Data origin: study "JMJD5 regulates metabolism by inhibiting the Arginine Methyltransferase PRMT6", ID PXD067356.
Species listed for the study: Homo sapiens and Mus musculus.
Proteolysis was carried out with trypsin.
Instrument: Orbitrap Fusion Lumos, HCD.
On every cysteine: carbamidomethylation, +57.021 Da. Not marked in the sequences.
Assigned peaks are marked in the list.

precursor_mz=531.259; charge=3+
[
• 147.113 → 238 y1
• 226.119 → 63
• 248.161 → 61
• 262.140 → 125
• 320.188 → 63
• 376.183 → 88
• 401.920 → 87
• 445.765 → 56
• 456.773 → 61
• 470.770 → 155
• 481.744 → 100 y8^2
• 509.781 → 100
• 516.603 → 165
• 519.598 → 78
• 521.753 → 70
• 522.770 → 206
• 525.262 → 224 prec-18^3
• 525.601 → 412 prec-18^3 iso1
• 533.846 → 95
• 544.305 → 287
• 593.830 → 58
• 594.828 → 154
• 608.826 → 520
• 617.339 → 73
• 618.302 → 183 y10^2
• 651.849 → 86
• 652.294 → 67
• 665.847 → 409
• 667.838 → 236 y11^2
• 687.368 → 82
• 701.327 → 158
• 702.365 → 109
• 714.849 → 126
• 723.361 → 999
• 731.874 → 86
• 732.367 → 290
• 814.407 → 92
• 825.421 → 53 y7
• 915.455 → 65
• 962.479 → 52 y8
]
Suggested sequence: QEVCIHDLQAHNK
Est. probability: 99%
Modifications: only the fixed ones
Calculated mass: 1590.7573 Da
Protein: F-box-like/WD repeat-containing protein TBL1X (TBL1X, O60907)
Position in protein: 443-455
Organism: Homo sapiens
Precursor neutral mass: 1590.755 Da